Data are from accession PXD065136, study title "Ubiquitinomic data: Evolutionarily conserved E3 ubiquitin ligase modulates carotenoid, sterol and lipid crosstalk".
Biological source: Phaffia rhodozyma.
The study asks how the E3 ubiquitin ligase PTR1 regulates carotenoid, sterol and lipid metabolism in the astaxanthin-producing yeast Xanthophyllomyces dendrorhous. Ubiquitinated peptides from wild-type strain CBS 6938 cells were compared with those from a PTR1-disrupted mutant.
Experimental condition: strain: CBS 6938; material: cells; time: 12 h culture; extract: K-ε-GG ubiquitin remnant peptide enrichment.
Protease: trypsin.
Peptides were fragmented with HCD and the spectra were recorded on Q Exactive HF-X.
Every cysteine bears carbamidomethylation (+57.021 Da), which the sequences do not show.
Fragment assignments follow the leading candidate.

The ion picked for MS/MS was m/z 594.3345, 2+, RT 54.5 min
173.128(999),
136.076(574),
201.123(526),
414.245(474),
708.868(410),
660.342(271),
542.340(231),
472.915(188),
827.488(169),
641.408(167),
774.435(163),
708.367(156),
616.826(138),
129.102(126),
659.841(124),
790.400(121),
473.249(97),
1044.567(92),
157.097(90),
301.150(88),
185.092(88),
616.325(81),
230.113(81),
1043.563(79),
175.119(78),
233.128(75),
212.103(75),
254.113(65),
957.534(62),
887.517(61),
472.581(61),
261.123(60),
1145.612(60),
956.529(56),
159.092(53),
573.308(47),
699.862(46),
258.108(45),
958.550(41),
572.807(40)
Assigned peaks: y1-18 129.102; y2-17 201.123; b3-18 212.103; b3 230.113; b4 301.150; y8 774.435; y9 887.517; y10 958.550
Candidate sequences:
1. ASAAIGGVTELAK [90%]
Molecular formula: C51H90N14O18 | Precursor error: -1.1 ppm | Matched intensity: 18% | Measured neutral mass: 1186.654 Da | Order not fixed by the main ion series: A1-A3, G6-K13